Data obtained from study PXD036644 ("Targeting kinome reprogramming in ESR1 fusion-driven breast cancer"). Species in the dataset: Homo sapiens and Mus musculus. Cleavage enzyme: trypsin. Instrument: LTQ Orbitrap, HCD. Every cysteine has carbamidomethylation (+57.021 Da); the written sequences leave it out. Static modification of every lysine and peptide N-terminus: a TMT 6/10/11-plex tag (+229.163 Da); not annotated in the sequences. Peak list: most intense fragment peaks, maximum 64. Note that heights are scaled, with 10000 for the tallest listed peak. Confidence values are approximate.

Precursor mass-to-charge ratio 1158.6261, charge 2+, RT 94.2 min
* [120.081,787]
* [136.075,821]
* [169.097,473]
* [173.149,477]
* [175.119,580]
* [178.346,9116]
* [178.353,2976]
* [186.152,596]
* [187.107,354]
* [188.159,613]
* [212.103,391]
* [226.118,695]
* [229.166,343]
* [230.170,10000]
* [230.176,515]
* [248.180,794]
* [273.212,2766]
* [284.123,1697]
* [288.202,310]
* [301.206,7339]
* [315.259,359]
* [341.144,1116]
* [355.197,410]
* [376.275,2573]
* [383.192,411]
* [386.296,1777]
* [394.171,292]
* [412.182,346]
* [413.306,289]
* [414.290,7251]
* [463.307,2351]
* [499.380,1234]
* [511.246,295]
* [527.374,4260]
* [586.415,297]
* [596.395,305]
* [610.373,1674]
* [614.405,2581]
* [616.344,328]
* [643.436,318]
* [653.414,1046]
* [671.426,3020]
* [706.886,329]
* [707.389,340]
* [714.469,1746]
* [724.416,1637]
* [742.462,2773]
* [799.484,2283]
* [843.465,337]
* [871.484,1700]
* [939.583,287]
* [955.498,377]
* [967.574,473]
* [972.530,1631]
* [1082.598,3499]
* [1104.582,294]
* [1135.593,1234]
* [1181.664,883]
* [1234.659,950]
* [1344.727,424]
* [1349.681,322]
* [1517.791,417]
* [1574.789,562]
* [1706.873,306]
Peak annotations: 376.28 (y1), 463.31 (y2), 610.37 (y3), 724.42 (y4), 871.48 (y5), 972.53 (y6), 1135.59 (y7), 1234.66 (y8), 1349.68 (y9), 1517.79 (y11), 1574.79 (y12), 301.21 (b1), 414.29 (b2), 527.37 (b3), 614.41 (b4), 671.43 (b5), 742.46 (b6), 799.48 (b7), 967.57 (b9), 1082.60 (b10), 1181.66 (b11), 1344.73 (b12), 1706.87 (b15), 707.39 (y4-NH3), 955.50 (y6-NH3), 596.40 (b4-H2O), 653.41 (b5-H2O), 273.21 (a1), 386.30 (a2), 499.38 (a3), 643.44 (a5), 714.47 (a6), 939.58 (a9), 169.10 (int(PA)), 226.12 (int(AGP)), 284.12 (int(PAD)), 341.14 (int(GPAD)), 383.19 (int(PADV)), 394.17 (int(YTF-H2O)), 412.18 (int(YTF)), 120.08 (F immonium), 136.08 (Y immonium), 230.17 (intact tag)
Possible peptides:
#1 ALLSGAGPADVYTFNFSK (0.90)
Modified residues: only the fixed ones | Elemental formula: C102[13C]8H168N22[15N]2O30 | Theoretical neutral mass: 2315.2567 Da | Share of listed intensity explained: 79% | Bond coverage: 16 of 17 | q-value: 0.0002 | Protein's organism: Homo sapiens | Neutral mass: 2315.238 Da | Residues whose order the peaks leave open: P8-A9